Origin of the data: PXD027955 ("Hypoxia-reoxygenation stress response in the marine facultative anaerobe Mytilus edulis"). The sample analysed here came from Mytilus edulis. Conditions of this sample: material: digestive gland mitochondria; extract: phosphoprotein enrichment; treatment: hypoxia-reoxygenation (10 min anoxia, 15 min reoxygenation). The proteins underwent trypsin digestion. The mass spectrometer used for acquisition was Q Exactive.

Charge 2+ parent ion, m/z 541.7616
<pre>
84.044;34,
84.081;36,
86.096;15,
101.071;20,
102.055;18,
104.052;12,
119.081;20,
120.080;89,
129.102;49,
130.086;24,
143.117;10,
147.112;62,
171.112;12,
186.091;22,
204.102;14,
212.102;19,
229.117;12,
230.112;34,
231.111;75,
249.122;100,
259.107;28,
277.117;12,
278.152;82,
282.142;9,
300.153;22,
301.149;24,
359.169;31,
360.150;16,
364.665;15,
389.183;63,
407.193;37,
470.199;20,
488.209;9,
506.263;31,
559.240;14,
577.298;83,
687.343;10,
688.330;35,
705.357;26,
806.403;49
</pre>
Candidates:
1) EFTQAVEMK | 99%
Formula: C47H75N11O16S; Calculated monoisotopic mass: 1081.5114 Da; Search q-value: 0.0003; Protein's organism: Mytilus edulis; Neutral mass: 1081.509 Da; Order not fixed by the main ion series: E1-F2
Labelled peaks: Imm-E-H2O (84.044) | Imm-K-NH3 (84.081) | Imm-Q (101.071) | a1 (102.055) | Imm-M (104.052) | Imm-F (120.080) | y1-H2O (129.102) | y1-NH3 (130.086) | int. AV-CO (143.117) | y1 (147.112) | int. AV (171.112) | int. TQ-H2O (212.102) | int. VE (229.117) | int. TQ (230.112) | a2 (249.122) | b2-H2O (259.107) | b2 (277.117) | y2 (278.152) | int. AVE-H2O (282.142) | int. AVE (300.153) | int. TQA (301.149) | b3-H2O (360.150) | y3-H2O (389.183) | y3 (407.193) | b4-H2O (488.209) | y4 (506.263) | y5 (577.298) | y6-H2O (687.343) | y6-NH3 (688.330) | y6 (705.357) | y7 (806.403)